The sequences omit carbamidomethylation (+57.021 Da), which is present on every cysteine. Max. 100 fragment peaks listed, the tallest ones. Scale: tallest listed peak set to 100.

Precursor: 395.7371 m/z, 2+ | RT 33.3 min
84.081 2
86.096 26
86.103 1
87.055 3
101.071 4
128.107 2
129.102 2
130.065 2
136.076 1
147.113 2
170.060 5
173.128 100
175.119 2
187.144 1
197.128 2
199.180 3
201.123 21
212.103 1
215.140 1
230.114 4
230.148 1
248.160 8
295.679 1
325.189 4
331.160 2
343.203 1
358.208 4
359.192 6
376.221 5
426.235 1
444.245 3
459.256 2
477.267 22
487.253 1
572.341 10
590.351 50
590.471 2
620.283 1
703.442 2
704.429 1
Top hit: SLLTQTK, probability 99%
Molecular formula: C34H63N9O12; Monoisotopic mass: 789.4596 Da; Precursor mass error: +0.0 ppm; Explained intensity: 91%; Bond coverage: 6 of 6; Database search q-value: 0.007; Order not shown by the fragments: none
Assignments: 84.081: imm. K-NH3; 86.096: imm. L/I; 101.071: imm. Q; 129.102: y1-H2O+; 147.113: y1+; 173.128: a2+; 187.144: internal LT-CO; 197.128: internal LT-H2O; 201.123: b2+; 212.103: internal TQ-H2O; 215.140: internal LT; 230.114: internal TQ; 230.148: y2-H2O+; 248.160: y2+; 295.679: y5++; 331.160: internal TQT; 358.208: y3-H2O+; 359.192: y3-NH3+; 376.221: y3+; 444.245: internal LTQT; 459.256: y4-H2O+; 477.267: y4+; 572.341: y5-H2O+; 590.351: y5+; 703.442: y6+

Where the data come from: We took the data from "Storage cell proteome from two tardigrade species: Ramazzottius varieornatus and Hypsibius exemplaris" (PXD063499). Species in the dataset: Ramazzottius varieornatus and Hypsibius exemplaris. Two tardigrade species with different desiccation tolerance were compared by proteomics of their isolated storage cells, aiming to identify protein differences that could explain the tolerance disparity. Storage cells were isolated from starved adult animals of each species. Storage cells from 100 starved adults per replicate isolated in HBSS, filtered (35 µm), processed with iST kit (lysis, trypsin digestion); nanoLC C18 120 min gradient, Orbitrap Exploris 480 with FAIMS (CV -45/-60), DDA HCD. Sample details: material: storage cells; treatment: starved 48 h. Protease for the digest: trypsin. Setup: Orbitrap Exploris 480, HCD.